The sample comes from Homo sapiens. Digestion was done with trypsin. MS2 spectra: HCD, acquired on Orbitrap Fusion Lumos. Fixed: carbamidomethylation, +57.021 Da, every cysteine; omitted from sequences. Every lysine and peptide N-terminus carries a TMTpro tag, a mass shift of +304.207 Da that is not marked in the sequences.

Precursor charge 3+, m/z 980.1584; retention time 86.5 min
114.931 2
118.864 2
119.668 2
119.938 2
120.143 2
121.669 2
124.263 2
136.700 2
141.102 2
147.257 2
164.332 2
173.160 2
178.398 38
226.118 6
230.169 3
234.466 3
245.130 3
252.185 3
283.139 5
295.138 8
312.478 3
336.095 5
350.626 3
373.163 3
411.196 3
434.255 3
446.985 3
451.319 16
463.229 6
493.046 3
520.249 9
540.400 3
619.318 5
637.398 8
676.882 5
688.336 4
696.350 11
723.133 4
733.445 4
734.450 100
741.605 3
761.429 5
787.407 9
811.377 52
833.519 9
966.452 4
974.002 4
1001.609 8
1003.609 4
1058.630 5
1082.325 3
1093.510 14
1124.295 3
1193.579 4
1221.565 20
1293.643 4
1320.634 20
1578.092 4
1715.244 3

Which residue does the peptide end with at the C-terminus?
K = lysine.

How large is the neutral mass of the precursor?
2937.453 Da, i.e. (m/z − 1.00728) × 3.

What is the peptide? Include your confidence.
1. EFDDPGQQVPAS[Phospho]PQGPAVPWK	confident, 99%

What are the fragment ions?
* 226.12 = internal PQ
* 283.14 = internal PGQ
* 336.10 = internal PAS[Phospho]
* 411.20 = internal PGQQ
* 434.26 = b1+
* 451.32 = y1+
* 637.40 = y2+
* 676.88 = y10-H3PO4++
* 696.35 = b3+
* 734.45 = y3+
* 811.38 = b4+
* 833.52 = y4+
* 1001.61 = y6+
* 1058.63 = y7+
* 1093.51 = b7+
* 1193.58 = a8+
* 1221.57 = b8+
* 1320.63 = b9+